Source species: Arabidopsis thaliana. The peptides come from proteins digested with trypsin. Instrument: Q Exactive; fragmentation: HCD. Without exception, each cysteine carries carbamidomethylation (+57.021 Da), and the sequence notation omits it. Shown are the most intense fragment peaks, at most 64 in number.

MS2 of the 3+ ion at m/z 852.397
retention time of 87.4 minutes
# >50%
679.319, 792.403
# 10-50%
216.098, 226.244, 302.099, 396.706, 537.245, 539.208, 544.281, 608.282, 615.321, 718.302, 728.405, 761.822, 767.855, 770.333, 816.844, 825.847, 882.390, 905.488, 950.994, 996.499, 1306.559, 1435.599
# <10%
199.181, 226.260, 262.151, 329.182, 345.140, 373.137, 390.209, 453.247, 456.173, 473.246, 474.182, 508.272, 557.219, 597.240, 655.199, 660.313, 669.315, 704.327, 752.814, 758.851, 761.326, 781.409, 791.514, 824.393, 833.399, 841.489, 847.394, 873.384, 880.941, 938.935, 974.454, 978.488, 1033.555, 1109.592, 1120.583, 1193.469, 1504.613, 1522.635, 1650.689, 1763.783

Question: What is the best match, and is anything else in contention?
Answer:
1. DGEATT(ph)PPKTDIESQILAAM(ox)QSR | 95%
2. DGEAT(ph)TPPKTDIESQILAAM(ox)QSR | 5%
These differ only in where the modification sits.

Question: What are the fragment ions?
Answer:
262.15,y2
390.21,y3
537.25,y4
608.28,y5
679.32,y6
792.40,y7
396.71,y7^2+
905.49,y8
453.25,y8^2+
1033.56,y9
1120.58,y10
950.99,y17^2+
302.10,b3
373.14,b4
474.18,b5
655.20,b6
1193.47,b11
597.24,b11^2+
1306.56,b12
1435.60,b13
718.30,b13^2+
1522.64,b14
761.82,b14^2+
1650.69,b15
825.85,b15^2+
1763.78,b16
882.39,b16^2+
938.94,b17^2+
974.45,b18^2+
473.25,y4-64
544.28,y5-64
615.32,y6-64
728.41,y7-64
841.49,y8-64
508.27,y9-18^2+
456.17,b5-18
557.22,b6-98
669.32,b13-98^2+
1504.61,b14-18
752.81,b14-18^2+
816.84,b15-18^2+
833.40,b16-98^2+
873.38,b16-18^2+
345.14,a4
216.10,internal-SQ
329.18,internal-SQI

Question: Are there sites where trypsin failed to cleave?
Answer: n = 1; after K9.

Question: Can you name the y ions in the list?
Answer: y2, y3, y4, y5, y6, y7, y8, y9, y10 and y17.

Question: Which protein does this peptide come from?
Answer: DNA ligase (At4g08310, Q9SUE9), residues 23 to 45; it is shared, with other genes numbering 3.

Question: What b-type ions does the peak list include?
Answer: b3, b4, b5, b6, b11, b12, b13, b14, b15, b16, b17 and b18.